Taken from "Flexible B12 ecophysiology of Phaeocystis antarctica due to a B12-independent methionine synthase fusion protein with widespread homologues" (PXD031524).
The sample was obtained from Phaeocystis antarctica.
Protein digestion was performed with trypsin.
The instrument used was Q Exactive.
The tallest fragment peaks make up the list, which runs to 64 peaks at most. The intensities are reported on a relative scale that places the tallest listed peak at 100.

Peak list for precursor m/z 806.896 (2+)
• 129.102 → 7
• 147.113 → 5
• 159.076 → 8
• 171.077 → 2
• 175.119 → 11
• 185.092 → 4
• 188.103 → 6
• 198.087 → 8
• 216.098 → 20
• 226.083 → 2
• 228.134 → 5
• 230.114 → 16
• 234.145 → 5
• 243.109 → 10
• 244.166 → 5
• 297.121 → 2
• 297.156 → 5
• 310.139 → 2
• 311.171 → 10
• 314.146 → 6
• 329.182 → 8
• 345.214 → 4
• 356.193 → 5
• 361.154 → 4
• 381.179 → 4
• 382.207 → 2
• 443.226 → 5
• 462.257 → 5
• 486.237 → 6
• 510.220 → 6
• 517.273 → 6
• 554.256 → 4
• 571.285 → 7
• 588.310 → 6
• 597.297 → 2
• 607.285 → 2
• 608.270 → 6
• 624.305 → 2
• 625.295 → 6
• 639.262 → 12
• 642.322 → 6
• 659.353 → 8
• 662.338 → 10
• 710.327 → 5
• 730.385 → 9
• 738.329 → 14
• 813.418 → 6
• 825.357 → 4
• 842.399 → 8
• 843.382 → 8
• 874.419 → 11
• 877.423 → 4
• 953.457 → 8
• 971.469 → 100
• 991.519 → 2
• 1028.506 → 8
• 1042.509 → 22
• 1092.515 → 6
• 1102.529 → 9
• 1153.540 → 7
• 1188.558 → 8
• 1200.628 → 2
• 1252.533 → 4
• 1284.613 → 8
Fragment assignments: 147.113 = y1 +K; 234.145 = y2 +S; 462.257 = y4 +EV; 662.338 = y6 +AE; 874.419 = y8 +PD; 971.469 = y9 +P; 486.237 = y9^2+; 1042.509 = y10 +A; 1284.613 = y12 +NQ; 216.098 = b2 +NT; 329.182 = b3 +L; 443.226 = b4 +N; 571.285 = b5 +Q; 642.322 = b6 +A; 129.102 = y1-18; 953.457 = y9-18; 1153.540 = y11-17; 198.087 = b2-18; 311.171 = b3-18; 554.256 = b5-17; 624.305 = b6-18; 625.295 = b6-17; 188.103 = a2; 228.134 = internal-LN; 243.109 = internal-NQ; 297.156 = internal-QAP; 310.139 = internal-PPD; 314.146 = internal-NQA; 356.193 = internal-LNQ; 381.179 = internal-APPD; 510.220 = internal-PPDAE; 639.262 = internal-PPDAEE
Peptide: NTLNQAPPDAEEVSK (confidence 99%)
Mods: none; Theoretical neutral mass: 1611.7740 Da; Share of listed intensity explained: 64%; Bond coverage: 10 of 14; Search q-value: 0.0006; Protein match: Eukaryotic translation initiation factor 5A (PANT1444_LOCUS20093, A0A6T7TZ18); Position in protein: 119-133; Organism: Phaeocystis antarctica; Precursor neutral mass: 1611.777 Da; Residues whose order the peaks leave open: N1-T2, P8-D9, A10-E11, E12-V13